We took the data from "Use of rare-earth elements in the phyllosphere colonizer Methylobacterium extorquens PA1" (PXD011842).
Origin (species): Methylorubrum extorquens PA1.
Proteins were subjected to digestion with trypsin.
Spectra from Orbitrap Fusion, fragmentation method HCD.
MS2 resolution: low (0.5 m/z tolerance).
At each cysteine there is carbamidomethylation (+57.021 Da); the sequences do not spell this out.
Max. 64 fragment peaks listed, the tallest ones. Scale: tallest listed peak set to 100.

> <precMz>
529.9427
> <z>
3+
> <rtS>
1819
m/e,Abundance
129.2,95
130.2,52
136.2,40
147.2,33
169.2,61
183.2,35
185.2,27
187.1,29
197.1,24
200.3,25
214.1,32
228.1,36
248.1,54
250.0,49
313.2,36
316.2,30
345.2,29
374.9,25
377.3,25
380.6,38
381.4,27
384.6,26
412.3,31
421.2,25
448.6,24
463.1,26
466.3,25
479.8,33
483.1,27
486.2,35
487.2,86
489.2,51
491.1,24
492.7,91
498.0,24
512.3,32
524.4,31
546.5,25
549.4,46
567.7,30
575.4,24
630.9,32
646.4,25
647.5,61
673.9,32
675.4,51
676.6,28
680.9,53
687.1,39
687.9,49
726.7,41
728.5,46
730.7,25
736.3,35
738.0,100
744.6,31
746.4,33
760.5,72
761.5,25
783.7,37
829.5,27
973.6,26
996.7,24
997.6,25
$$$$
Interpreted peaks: [(147.2, "y1 +K"), (248.1, "y2 +T"), (377.3, "y3 +E"), (575.4, "y5 +VV"), (646.4, "y6 +A"), (996.7, "y9 +NVH"), (549.4, "y10^2+ +T"), (630.9, "y11^2+ +Y"), (421.2, "y11^3+"), (687.9, "y12^2+ +N"), (214.1, "b2 +VN"), (491.1, "b4 +NY"), (197.1, "b2-NH3"), (136.2, "immonium Y")]
Ranked matches:
* VNNYTNVHAVVETK (secure, 99%)
Mods: none; Monoisotopic mass: 1586.8053 Da; Mass error: +0.6 ppm; Cleavages seen: 9 of 13; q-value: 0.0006; Stretches of unproven order: V1-N2, N6-H8